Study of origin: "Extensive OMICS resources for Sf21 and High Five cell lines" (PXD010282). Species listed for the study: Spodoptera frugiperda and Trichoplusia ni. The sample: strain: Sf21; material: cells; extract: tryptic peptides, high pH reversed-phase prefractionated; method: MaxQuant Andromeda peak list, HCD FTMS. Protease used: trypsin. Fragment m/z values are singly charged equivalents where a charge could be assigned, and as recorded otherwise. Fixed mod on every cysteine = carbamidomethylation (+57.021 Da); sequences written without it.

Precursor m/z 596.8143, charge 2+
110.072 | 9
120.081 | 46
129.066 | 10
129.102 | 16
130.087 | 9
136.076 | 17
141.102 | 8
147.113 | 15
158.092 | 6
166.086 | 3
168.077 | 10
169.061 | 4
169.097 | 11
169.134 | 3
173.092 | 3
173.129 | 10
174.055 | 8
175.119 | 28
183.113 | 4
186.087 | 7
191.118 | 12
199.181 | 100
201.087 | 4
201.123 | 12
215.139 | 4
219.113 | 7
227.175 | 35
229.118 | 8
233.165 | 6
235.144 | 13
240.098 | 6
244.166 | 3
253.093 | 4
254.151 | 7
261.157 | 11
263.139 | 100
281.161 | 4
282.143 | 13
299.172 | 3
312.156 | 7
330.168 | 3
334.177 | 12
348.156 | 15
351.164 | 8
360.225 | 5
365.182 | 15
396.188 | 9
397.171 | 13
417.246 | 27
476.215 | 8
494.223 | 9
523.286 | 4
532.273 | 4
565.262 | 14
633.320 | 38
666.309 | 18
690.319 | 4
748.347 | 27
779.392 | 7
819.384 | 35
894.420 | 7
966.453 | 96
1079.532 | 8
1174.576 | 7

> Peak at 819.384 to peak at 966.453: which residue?
Gap 147.069: phenylalanine (F), residue mass 147.068.

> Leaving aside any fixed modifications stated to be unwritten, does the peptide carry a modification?
Modifications to report: none.

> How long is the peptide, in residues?
The peptide is 10 residues long.

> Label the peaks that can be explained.
y1 +R (175.119), y3 +LE (417.246), y4 +D (532.273), y5 +T (633.320), y6 +D (748.347), y7 +A (819.384), y8 +F (966.453), y9 +I (1079.532), b2 +II (227.175), y1-NH3 (158.092), a2 (199.181), int(FA-CO) (191.118), int(DL-CO) (201.123), int(FA) (219.113), int(DL) (229.118), int(TDL-H2O) (312.156), int(TDL) (330.168), F immonium (120.081)

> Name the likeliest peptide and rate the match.
IIFADTDLER (prob. 99%)

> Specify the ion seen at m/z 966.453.
m/z 966.453 corresponds to y8, i.e. the last 8 residues (FADTDLER), charge 1+.

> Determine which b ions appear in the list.
b2.